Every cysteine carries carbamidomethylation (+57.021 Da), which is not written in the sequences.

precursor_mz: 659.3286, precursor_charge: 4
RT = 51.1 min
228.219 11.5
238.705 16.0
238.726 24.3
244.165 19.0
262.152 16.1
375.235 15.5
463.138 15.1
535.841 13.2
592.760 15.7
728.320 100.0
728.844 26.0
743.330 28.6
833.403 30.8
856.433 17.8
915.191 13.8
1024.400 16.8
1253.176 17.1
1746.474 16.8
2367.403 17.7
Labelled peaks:
- 244.165: y2
- 728.320: y12++
- 743.330: b6
- 856.433: b7
- 833.403: b14++
Candidates, best first:
  THEDLFIIPIPNCDRNGNFHPK - low, 60%
Precursor neutral mass: 2633.285 Da

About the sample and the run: Species of origin: Rattus norvegicus. The study examines how the pesticide and mitochondrial complex I inhibitor tebufenpyrad affects liver cells using proteomics. Primary rat hepatocytes were exposed for 24 hours to tebufenpyrad or a DMSO solvent control in triplicate, and both cell lysates and culture media (secretome) were analysed. Proteolysis: trypsin. Analysis was carried out on Q Exactive.